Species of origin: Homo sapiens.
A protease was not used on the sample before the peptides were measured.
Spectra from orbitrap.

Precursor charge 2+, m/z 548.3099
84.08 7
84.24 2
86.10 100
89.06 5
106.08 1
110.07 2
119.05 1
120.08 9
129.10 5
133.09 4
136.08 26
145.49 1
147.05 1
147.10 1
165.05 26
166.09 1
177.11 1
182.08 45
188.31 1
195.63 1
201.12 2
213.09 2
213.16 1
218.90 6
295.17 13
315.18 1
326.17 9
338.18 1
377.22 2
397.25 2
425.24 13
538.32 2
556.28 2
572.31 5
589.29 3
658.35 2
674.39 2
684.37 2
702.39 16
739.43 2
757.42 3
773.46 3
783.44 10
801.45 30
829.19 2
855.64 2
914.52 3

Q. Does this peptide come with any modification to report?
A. Modifications to report: none.

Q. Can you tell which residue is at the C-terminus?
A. Y, tyrosine.

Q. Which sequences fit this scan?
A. KTFPDLVIY
How sure: 0.99

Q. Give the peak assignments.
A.
182.08 y1
295.17 y2
377.22 b3
589.29 b5
702.39 b6
801.45 b7
914.52 b8
684.37 b6-18
783.44 b7-18
674.39 a6
773.46 a7
213.09 int. PD
213.16 int. LV
326.17 int. PDL
425.24 int. PDLV
538.32 int. PDLVI
84.08 immonium K-17
86.10 immonium L/I
120.08 immonium F
136.08 immonium Y

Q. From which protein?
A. 2-5A-dependent ribonuclease (RNASEL, Q05823), residues 694 to 702.

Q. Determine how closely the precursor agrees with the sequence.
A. Expected m/z 548.3079; deviation +3.7 ppm.

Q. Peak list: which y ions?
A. y1 and y2.